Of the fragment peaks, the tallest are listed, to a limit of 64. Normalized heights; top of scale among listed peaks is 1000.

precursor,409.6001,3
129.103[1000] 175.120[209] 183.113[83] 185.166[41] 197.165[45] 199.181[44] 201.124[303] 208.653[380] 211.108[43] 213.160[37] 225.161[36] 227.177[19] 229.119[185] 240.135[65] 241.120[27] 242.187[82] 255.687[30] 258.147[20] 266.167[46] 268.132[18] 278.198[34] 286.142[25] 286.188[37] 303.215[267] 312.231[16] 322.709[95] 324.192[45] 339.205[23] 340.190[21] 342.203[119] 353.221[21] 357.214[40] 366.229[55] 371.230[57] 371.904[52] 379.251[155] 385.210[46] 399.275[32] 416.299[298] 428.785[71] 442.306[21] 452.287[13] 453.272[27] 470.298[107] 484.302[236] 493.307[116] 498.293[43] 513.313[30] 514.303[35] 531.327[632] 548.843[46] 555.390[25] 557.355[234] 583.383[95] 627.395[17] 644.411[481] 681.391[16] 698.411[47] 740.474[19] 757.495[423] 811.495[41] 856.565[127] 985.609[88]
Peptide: LKEVLLDIKR
Match probability: 0.99
Elemental formula: C56H103N15O15 | Monoisotopic mass: 1225.7758 Da | Mass error: +2.2 ppm | Matched intensity: 79% | Source protein: Protein kinase C and casein kinase substrate in neurons protein 1 (PACSIN1, Q9BY11) | Location: 245-254 | Protein's organism: Homo sapiens | Measured neutral mass: 1225.778 Da | Residues whose order the peaks leave open: none
Fragment assignments: 175.120 y1, 303.215 y2, 416.299 y3, 208.653 y3(2+), 531.327 y4, 266.167 y4(2+), 644.411 y5, 322.709 y5(2+), 757.495 y6, 379.251 y6(2+), 856.565 y7, 428.785 y7(2+), 985.609 y8, 493.307 y8(2+), 557.355 y9(2+), 371.904 y9(3+), 242.187 b2, 371.230 b3, 470.298 b4, 583.383 b5, 811.495 b7, 286.188 y2-NH3, 399.275 y3-NH3, 513.313 y4-H2O, 514.303 y4-NH3, 740.474 y6-NH3, 484.302 y8-H2O(2+), 548.843 y9-NH3(2+), 225.161 b2-NH3, 353.221 b3-H2O, 452.287 b4-H2O, 453.272 b4-NH3, 442.306 a4, 555.390 a5, 185.166 internal VL-CO, 199.181 internal LL-CO, 201.124 internal EV-CO, 211.108 internal EV-H2O, 213.160 internal VL, 227.177 internal LL, 229.119 internal EV, 240.135 internal KE-H2O, 258.147 internal KE, 324.192 internal EVL-H2O, 339.205 internal KEV-H2O, 342.203 internal EVL, 357.214 internal KEV

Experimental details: Species of origin: Homo sapiens. Fragmentation used: HCD.